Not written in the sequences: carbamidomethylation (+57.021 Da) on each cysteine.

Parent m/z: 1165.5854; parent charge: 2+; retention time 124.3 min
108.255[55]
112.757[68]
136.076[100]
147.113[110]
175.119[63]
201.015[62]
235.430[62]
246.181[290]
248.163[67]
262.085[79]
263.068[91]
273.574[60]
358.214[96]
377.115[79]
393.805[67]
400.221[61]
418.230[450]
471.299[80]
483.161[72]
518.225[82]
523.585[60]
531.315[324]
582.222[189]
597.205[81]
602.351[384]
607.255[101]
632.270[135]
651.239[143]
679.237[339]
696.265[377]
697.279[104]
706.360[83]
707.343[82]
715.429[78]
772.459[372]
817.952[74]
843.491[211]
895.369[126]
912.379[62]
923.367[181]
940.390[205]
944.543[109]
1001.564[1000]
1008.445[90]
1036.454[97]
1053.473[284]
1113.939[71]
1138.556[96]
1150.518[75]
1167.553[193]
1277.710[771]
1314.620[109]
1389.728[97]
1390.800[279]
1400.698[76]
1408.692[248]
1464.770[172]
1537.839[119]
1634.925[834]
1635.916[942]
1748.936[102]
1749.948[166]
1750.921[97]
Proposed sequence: VGYDM[+15.9949]NPFLLYGTAGLAIGDVK, 50%; VGYDM[+15.9949]NPFLLYGTAGLALGDVK, 50%
These differ only by I and L, which have the same mass.
Assignments for the first candidate: immonium Y = 136.08 | y1 = 147.11 | y2 = 246.18 | int(M[+15.9949]N) = 262.09 | int(DM[+15.9949]) = 263.07 | int(PFL) = 358.21 | int(DM[+15.9949]N) = 377.12 | y4-H2O = 400.22 | y4 = 418.23 | int(PFLL) = 471.30 | b5-CH4SO = 518.23 | y5 = 531.32 | b5 = 582.22 | y6 = 602.35 | b6-CH4SO = 632.27 | b6-NH3 = 679.24 | b6 = 696.27 | y7 = 715.43 | y8 = 772.46 | y16(2+) = 817.95 | y9 = 843.49 | b8-NH3 = 923.37 | b8 = 940.39 | y10 = 944.54 | y11 = 1001.56 | b9-NH3 = 1036.45 | b9 = 1053.47 | y13 = 1277.71 | y14 = 1390.80 | y16 = 1634.93 | y16 iso1 = 1635.92 | y17 = 1748.94 | y17 iso1 = 1749.95

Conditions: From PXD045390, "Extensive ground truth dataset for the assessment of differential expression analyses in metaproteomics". The protein sample was treated with trypsin for digestion. How were the spectra acquired? On Orbitrap Exploris 480, using HCD.